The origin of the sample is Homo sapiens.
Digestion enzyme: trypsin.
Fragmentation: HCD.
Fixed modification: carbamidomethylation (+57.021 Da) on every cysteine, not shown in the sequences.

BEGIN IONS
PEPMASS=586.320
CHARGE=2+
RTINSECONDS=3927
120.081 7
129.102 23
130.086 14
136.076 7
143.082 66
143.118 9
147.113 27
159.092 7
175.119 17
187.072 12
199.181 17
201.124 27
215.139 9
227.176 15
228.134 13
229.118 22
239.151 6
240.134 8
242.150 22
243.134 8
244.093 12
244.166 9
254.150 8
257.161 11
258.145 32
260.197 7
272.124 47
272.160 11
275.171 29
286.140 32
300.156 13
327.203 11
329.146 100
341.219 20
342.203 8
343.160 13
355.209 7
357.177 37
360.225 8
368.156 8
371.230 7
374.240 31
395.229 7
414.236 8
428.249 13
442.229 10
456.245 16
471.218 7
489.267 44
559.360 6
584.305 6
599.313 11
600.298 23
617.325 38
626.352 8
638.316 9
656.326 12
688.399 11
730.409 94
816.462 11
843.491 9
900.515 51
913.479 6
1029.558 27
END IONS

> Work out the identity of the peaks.
y_1-H2O	129.102
y_1-NH3	130.086
b_1	143.082
y_1	147.113
internal EG	187.072
internal IL-CO	199.181
internal IL	227.176
internal VQ	228.134
internal LQ	242.150
internal QD	244.093
y_2-H2O	257.161
y_2-NH3	258.145
b_2	272.124
y_2	275.171
internal EGI	300.156
b_3	329.146
internal QDV	343.160
internal LQD	357.177
y_3	374.240
a_4	414.236
b_4	442.229
internal LQDV	456.245
internal QDVQ	471.218
y_4	489.267
y_5-H2O	599.313
y_5-NH3	600.298
y_5	617.325
y_6	730.409
y_7	843.491
y_8	900.515
y_9	1029.558

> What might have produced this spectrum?
[Carbamyl]-VEGILQDVQK - near certain